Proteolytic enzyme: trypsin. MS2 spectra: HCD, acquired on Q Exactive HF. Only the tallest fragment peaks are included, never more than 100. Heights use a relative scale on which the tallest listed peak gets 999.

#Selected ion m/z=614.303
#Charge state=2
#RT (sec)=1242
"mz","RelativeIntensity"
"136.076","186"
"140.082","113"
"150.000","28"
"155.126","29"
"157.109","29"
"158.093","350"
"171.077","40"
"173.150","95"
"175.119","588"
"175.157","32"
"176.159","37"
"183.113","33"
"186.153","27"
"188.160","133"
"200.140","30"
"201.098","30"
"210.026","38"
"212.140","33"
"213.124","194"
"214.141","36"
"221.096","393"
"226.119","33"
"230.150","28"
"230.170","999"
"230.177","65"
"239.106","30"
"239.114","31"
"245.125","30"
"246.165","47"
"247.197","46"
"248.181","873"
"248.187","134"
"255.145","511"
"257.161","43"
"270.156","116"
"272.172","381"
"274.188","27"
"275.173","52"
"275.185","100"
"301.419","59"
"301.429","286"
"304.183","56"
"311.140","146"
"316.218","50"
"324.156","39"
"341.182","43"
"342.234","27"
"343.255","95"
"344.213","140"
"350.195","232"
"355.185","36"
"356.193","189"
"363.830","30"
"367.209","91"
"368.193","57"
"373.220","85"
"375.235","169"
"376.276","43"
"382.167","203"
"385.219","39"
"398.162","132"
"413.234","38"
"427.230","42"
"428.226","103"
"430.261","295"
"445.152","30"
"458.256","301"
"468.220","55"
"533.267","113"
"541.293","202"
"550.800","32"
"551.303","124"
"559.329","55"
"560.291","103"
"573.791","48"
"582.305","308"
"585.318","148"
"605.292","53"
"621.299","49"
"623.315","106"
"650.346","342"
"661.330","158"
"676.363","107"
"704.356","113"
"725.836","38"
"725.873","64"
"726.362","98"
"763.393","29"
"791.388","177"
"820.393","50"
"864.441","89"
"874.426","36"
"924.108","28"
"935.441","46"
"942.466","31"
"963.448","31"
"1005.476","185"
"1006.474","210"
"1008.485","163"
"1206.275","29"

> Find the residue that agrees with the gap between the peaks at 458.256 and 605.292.
Subtraction gives 147.036, which matches the residue mass of methionine (M) with oxidation (147.035).

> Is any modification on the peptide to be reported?
Yes. To be listed: a TMT 6/10/11-plex tag on the N-terminus and oxidation on M3.

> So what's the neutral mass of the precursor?
Neutral mass: 1226.591 Da; formula: (m/z − 1.00728) × 2.

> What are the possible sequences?
1. [+229.1629]-NNM[+15.9949]YSTPR: secure

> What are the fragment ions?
{"175.119": "y1 +R", "272.172": "y2 +P", "373.220": "y3 +T", "623.315": "y5 +YS", "344.213": "b1 +[+229.1629]-N", "458.256": "b2 +N", "605.292": "b3 +M[+15.9949]", "157.109": "y1-18", "158.093": "y1-17", "255.145": "y2-17", "356.193": "y3-17", "820.393": "y7-64", "541.293": "b3-64", "704.356": "b4-64", "791.388": "b5-64", "316.218": "a1", "430.261": "a2", "582.305": "p-64(2+)", "136.076": "imm. Y", "230.170": "intact tag"}

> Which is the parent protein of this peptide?
Glutamate receptor ionotropic, NMDA 2A (Grin2a, P35436), residues 1436 to 1443.

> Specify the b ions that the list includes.
b1, b2 and b3.